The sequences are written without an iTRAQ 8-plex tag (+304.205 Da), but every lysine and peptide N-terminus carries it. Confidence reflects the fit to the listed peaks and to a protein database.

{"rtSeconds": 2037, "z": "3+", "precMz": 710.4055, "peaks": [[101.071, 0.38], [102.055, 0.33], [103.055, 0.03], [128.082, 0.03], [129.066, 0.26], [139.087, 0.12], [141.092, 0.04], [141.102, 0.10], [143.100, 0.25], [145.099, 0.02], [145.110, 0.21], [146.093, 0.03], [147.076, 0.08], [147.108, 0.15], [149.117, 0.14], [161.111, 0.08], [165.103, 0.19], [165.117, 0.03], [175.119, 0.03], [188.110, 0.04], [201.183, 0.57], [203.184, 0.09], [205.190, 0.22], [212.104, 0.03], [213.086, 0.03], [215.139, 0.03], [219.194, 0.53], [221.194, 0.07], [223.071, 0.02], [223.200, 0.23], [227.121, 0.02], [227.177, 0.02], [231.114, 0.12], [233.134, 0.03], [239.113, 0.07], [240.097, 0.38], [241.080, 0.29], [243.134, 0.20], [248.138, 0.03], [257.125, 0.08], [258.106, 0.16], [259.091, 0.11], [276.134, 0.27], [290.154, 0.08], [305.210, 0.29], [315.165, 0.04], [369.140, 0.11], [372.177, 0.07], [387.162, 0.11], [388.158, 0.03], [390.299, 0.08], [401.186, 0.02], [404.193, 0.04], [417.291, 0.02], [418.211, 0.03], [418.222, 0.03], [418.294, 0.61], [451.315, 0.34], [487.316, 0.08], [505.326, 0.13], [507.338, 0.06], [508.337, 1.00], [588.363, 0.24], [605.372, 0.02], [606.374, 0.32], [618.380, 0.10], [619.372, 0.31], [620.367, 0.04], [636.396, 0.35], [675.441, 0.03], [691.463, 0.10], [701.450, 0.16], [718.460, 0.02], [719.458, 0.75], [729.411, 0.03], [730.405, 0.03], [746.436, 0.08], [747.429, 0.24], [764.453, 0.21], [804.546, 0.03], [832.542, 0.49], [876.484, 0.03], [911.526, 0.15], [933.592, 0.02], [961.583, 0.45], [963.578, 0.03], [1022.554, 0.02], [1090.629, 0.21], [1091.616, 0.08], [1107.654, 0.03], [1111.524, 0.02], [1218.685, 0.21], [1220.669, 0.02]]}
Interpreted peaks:
m/z 101.071: Q immonium
m/z 102.055: E immonium
m/z 215.139: internal TL
m/z 240.097: internal EQ-H2O
m/z 241.080: internal EE-H2O
m/z 243.134: internal LE
m/z 248.138: internal QF-CO
m/z 257.125: internal QQ
m/z 258.106: internal EQ
m/z 259.091: internal EE
m/z 276.134: internal QF
m/z 305.210: tag ion
m/z 372.177: internal LEE
m/z 390.299: a1+
m/z 404.193: internal QFQ
m/z 418.294: b1+
m/z 451.315: y1+
m/z 487.316: b2-H2O+
m/z 505.326: b2+
m/z 508.337: y2+
m/z 588.363: b3-H2O+
m/z 606.374: b3+
m/z 619.372: y3-NH3+
m/z 636.396: y3+
m/z 691.463: a4+
m/z 701.450: b4-H2O+
m/z 719.458: b4+
m/z 747.429: y4-NH3+
m/z 764.453: y4+
m/z 804.546: a5+
m/z 832.542: b5+
m/z 911.526: y5+
m/z 933.592: a6+
m/z 961.583: b6+
m/z 1022.554: y6-NH3+
m/z 1090.629: b7+
m/z 1218.685: b8+
Sequences that fit:
  ISTLLEEQFQQGK | high
Elemental formula: C81[13C]14H157N23[15N]2O29; Calculated mass: 2128.1989 Da; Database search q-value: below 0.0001; Measured neutral mass: 2128.195 Da

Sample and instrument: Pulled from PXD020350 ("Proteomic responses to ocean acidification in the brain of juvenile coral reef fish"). Source organism: Acanthochromis polyacanthus. The sample: material: whole brain; time: juvenile, 5 weeks old; extract: protein, tryptic peptides, SCX fractionated; mixed channels: control and elevated CO2 (short-term, long-term, inter-generational) for sensitive and tolerant parental phenotypes. Digestion of the proteins employed trypsin. Instrument of acquisition: Q Exactive HF.